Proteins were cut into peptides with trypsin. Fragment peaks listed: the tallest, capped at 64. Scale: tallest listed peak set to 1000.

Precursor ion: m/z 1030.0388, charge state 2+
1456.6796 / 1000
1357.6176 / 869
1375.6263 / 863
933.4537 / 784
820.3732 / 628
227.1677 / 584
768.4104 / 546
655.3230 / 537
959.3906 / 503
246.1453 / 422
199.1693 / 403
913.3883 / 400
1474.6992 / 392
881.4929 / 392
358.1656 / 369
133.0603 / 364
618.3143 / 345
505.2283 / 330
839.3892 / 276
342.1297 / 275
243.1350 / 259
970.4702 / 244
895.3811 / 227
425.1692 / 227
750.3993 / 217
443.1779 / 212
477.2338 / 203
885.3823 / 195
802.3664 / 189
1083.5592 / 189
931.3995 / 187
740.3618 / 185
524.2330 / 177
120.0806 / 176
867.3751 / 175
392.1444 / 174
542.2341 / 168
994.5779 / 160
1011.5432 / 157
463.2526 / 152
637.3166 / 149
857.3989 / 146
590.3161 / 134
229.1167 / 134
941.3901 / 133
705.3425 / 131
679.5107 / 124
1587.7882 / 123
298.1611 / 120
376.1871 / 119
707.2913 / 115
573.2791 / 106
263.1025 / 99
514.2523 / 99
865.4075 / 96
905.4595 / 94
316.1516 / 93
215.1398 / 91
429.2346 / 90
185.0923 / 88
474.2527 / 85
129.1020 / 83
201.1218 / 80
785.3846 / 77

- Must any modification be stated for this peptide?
  Nope.

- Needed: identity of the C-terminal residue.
  Asparagine, i.e. N.

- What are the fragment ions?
  - 120.08: imm. F
- 133.06: y1
- 201.12: LS internal
- 215.14: a2
- 229.12: y2-NH3
- 243.14: b2
- 246.15: y2
- 263.10: DF internal
- 316.15: LSD internal
- 342.13: PED internal
- 358.17: b3
- 376.19: DFL internal
- 392.14: EDF internal
- 429.23: LSDL internal
- 443.18: PEDT internal
- 477.23: a4
- 505.23: b4
- 590.32: a5
- 618.31: b5
- 705.34: b6
- 802.37: b7-H2O
- 820.37: b7
- 905.46: a8
- 933.45: b8
- 1357.62: b12-H2O
- 1375.63: b12
- 1456.68: b13-H2O
- 1474.70: b13
- 1587.79: b14

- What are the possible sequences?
  IEDFLSDLPEDTVLLLLN (confidence 0.90)

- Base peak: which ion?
  Ion b13-H2O is the peak at m/z 1456.6796: the first 13 residues (IEDFLSDLPEDTV), charge 1+ after loss of water.